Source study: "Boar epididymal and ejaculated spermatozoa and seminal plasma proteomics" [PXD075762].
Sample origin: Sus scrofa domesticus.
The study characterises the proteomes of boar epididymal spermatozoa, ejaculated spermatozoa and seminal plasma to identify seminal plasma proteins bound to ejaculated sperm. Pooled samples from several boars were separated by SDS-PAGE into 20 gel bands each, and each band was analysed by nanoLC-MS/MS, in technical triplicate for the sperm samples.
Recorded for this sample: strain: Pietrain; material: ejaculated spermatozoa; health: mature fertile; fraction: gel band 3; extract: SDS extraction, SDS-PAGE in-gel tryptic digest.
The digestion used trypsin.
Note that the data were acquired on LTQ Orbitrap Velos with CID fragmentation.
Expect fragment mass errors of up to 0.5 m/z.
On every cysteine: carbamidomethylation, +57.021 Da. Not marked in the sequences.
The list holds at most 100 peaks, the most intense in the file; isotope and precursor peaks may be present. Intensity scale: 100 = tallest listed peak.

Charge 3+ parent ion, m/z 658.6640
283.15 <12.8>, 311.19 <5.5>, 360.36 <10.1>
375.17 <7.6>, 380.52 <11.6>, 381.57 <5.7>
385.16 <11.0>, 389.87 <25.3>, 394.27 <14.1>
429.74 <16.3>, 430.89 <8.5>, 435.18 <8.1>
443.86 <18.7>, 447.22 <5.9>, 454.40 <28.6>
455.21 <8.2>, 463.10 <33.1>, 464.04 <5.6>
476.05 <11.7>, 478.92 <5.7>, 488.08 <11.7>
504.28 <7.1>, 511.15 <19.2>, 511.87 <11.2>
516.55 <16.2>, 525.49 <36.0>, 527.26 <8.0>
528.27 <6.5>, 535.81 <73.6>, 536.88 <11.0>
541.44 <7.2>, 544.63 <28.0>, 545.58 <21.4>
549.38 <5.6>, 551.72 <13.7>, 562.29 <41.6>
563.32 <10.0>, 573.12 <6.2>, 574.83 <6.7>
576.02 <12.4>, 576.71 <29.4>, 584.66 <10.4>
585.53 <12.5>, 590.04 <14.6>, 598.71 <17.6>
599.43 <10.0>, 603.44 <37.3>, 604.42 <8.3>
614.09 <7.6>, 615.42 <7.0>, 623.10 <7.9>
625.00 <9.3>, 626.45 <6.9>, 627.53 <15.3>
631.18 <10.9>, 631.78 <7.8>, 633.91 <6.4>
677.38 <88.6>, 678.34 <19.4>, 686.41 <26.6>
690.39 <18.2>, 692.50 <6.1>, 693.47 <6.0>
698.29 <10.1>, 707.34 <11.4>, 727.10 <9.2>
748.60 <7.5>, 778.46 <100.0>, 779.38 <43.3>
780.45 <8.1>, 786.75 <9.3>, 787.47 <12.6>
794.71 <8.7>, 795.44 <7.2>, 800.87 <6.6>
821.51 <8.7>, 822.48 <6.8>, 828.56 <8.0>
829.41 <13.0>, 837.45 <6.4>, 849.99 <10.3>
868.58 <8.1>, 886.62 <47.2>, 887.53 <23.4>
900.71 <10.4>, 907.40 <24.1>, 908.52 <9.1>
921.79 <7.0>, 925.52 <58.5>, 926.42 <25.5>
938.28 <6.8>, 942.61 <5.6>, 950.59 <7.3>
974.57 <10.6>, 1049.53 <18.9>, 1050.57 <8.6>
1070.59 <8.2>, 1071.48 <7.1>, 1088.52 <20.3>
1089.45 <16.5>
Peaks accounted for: y4 (562.29); y5 +D (677.38); y6 +T (778.46); y6^2 (389.87); y7 +F (925.52); y8 +Y (1088.52); y11^2 +SPV (686.41); b4 (504.28); b5 +V (603.44); b6 +S (690.39); b7 +P (787.47); b7^2 (394.27); b8 +V (886.62); b8^2 (443.86); b9^2 +Y (525.49); b15^2 (900.71); y8-H2O^2 (535.81); y10-H2O^2 (633.91); b8-H2O (868.58); b10-H2O^2 (590.04); y4 13C (563.32); b5 13C (604.42); y5 13C (678.34); y6 13C (779.38); b8 13C (887.53); y7 13C (926.42); y8 13C (1089.45)
Possible sequences:
- VEKFVSPVYFTDCNLR (confidence 0.99)
PTMs: only the fixed ones
Calculated mass: 1972.9717 Da
Precursor mass error: -0.8 ppm
Backbone bonds with an ion: 10 of 15
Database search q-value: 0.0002